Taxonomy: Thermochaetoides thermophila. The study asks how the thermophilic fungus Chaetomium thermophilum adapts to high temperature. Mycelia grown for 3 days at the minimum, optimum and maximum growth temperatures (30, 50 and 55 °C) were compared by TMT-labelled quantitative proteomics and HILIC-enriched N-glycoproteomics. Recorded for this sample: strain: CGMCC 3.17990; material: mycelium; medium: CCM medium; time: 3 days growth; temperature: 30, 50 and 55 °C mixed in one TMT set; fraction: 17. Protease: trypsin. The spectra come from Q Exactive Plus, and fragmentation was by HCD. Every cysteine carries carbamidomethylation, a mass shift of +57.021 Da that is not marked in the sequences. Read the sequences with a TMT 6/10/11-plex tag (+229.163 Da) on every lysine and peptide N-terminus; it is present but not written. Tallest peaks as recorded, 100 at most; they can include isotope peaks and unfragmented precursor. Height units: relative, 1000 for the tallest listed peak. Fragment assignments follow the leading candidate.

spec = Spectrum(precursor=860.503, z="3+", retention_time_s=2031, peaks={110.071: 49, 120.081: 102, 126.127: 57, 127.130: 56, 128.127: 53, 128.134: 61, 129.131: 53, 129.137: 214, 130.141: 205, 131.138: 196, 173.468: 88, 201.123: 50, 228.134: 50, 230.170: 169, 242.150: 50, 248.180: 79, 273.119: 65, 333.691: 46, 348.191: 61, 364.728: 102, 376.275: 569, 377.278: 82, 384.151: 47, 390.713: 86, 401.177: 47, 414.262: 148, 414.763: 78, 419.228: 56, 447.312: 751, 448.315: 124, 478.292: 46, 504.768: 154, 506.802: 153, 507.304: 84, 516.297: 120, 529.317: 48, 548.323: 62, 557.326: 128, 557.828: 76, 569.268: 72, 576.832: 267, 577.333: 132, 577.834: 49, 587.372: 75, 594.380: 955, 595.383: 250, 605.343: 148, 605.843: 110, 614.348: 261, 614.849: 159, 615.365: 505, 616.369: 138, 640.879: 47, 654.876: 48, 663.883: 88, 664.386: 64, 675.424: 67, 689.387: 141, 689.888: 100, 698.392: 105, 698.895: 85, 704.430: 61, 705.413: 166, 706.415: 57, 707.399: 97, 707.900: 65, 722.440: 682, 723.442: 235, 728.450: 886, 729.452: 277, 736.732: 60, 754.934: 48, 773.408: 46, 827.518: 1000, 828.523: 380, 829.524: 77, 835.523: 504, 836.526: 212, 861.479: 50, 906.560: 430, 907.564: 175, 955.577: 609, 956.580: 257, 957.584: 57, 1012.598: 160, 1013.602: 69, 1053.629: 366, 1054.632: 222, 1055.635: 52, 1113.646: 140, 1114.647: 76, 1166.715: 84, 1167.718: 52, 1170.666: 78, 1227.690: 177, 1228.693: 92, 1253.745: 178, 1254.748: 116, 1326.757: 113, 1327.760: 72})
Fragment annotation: {"376.28": "y1", "447.31": "y2", "594.38": "y3", "722.44": "y4", "835.52": "y5", "906.56": "y6", "1053.63": "y7", "1166.72": "y8", "1253.75": "y9", "516.30": "b3", "615.37": "b4", "728.45": "b5", "827.52": "b6", "955.58": "b7", "1012.60": "b8", "1113.65": "b9", "1170.67": "b10", "1227.69": "b11", "1326.76": "b12", "704.43": "y4-H2O", "587.37": "a4", "201.12": "int. TV", "228.13": "int. VQ", "242.15": "int. LQ", "273.12": "int. GTGG", "348.19": "int. SLF", "419.23": "int. SLFA", "120.08": "imm(F)", "230.17": "cleaved tag", "126.13": "reporter", "127.13": "reporter", "128.13": "reporter", "128.13": "reporter", "129.13": "reporter", "129.14": "reporter", "130.14": "reporter", "131.14": "reporter", "377.28": "y1 iso1", "448.32": "y2 iso1", "595.38": "y3 iso1", "616.37": "b4 iso1", "723.44": "y4 iso1", "729.45": "b5 iso1", "828.52": "b6 iso1", "829.52": "b6 iso2", "836.53": "y5 iso1", "907.56": "y6 iso1", "956.58": "b7 iso1", "957.58": "b7 iso2", "1013.60": "b8 iso1", "1054.63": "y7 iso1", "1055.64": "y7 iso2", "1114.65": "b9 iso1", "1167.72": "y8 iso1", "1228.69": "b11 iso1", "1254.75": "y9 iso1", "1327.76": "b12 iso1"}
Interpretation: GQTVLVQGTGGVSLFALQFAK (almost certain, 99%)
Modified residues: only the fixed ones | Molecular formula: C113[13C]8H197N27[15N]2O32 | Theoretical neutral mass: 2578.4889 Da | Matched intensity: 76% | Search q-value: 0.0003 | From protein: Alcohol dehydrogenase-like protein (CTHT_0049370, G0SB93) | Position in protein: 168-188 | Protein's organism: Chaetomium thermophilum | Precursor neutral mass: 2578.487 Da | Order taken from the database: G1-T3